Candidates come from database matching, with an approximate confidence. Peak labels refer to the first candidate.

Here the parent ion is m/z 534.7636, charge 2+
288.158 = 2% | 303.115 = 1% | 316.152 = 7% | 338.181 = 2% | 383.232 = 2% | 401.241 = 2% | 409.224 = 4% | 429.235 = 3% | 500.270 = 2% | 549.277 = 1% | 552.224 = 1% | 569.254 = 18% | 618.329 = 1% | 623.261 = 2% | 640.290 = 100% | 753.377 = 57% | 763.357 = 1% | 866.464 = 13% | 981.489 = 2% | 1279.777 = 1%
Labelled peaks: 338.18 -> y2 +YR; 409.22 -> y3 +A; 569.25 -> y4 +C(+57.02); 640.29 -> y5 +A; 753.38 -> y6 +I; 866.46 -> y7 +L; 981.49 -> y8 +D; 316.15 -> b3 +SDL; 429.24 -> b4 +I; 500.27 -> b5 +A; 552.22 -> y4-NH3; 623.26 -> y5-NH3; 288.16 -> a3; 401.24 -> a4; 303.12 -> int(AC(+57.02)A)
Top hit: SDLIAC(+57.02)AYR (0.99)
Modifications: carbamidomethylation on C6
Elemental formula: C45H73N13O15S
Error: +5.3 ppm
Matched intensity: 97%
Bonds covered: 7 of 8
Precursor neutral mass: 1067.513 Da
Order not fixed by the main ion series: Y8-R9

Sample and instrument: This sample is of Phytophthora nicotianae origin. Conditions of this sample: material: zoospore flagella membrane fraction; time: zoospore stage; medium: V8 liquid medium, then 2% water agar for 7 days, zoospores released in water; extract: membrane-enriched (Mem-PER), SDS-PAGE gel band in-gel tryptic digest. Proteins were cut into peptides with trypsin. The instrument used was timsTOF Pro.